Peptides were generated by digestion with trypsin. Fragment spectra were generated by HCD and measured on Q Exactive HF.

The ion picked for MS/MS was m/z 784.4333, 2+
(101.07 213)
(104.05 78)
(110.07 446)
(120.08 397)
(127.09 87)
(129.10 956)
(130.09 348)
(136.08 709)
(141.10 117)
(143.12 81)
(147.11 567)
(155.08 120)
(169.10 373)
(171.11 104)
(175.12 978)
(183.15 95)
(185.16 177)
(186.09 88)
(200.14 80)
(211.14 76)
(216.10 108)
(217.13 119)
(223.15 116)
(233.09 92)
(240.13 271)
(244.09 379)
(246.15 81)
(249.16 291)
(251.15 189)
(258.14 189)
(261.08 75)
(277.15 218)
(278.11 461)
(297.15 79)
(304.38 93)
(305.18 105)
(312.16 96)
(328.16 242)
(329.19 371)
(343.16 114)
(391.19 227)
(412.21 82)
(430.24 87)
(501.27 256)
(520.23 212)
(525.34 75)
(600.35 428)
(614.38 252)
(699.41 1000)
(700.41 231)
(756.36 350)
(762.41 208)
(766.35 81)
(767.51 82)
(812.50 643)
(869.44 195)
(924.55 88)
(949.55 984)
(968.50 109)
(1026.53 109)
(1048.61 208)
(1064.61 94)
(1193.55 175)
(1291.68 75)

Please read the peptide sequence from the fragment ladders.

A neutral mass of 1566.852 Da follows from the precursor at m/z 784.4333 with charge 2+.

The y series goes from the C-terminus, and its starting value is water plus a proton (19.018):
y1 175.12: +156.10 = R
y3 329.19: +154.07 = a gap, perhaps G + P
y4 430.24: +101.05 = T
y5 501.27: +71.03 = A
y6 600.35: +99.08 = V
y7 699.41: +99.06 = V
y8 812.50: +113.09 = L/I
y9 949.55: +137.05 = H
y10 1048.61: +99.06 = V
y12 1291.68: +243.07 = a gap, perhaps D + Q, or E + N
Final y -> MH+: 276.18 = a stretch of undetermined residues

b ladder from the N-terminus, baseline proton = 1.007:
b2 277.15: +276.14 = a gap, perhaps L/I + Y
b3 391.19: +114.04 = N
b4 520.23: +129.04 = E
b6 756.36: +236.13 = a gap, perhaps H + V
b7 869.44: +113.08 = L/I
b8 968.50: +99.06 = V

These steps get as far as {276.14}NEVHLVVAT{154.07}R, leaving the gaps open. Mass does not tell L from I, so L stands for either.

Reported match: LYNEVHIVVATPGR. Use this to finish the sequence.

LY weighs 276.147, for the gap of 276.14.
PG weighs 154.074, for the gap of 154.07.
Total: 1566.852 Da calculated, 1566.852 Da from the precursor.

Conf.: 0.99
Peak labels: y1+ 175.12, y3+ 329.19, y4+ 430.24, y5+ 501.27, y6+ 600.35, y7+ 699.41, y8+ 812.50, y9+ 949.55, y10+ 1048.61, y12+ 1291.68, b2+ 277.15, b3+ 391.19, b4+ 520.23, b6+ 756.36, b7+ 869.44, b8+ 968.50, y3-NH3+ 312.16, a2+ 249.16, int(PG-CO) 127.09, int(VA-CO) 143.12, int(PG) 155.08, int(VA) 171.11, int(NE-CO) 216.10, int(HI-CO) 223.15, int(NE) 244.09, int(HI) 251.15, int(YN) 278.11, int(NEV) 343.16, immonium H 110.07, immonium Y 136.08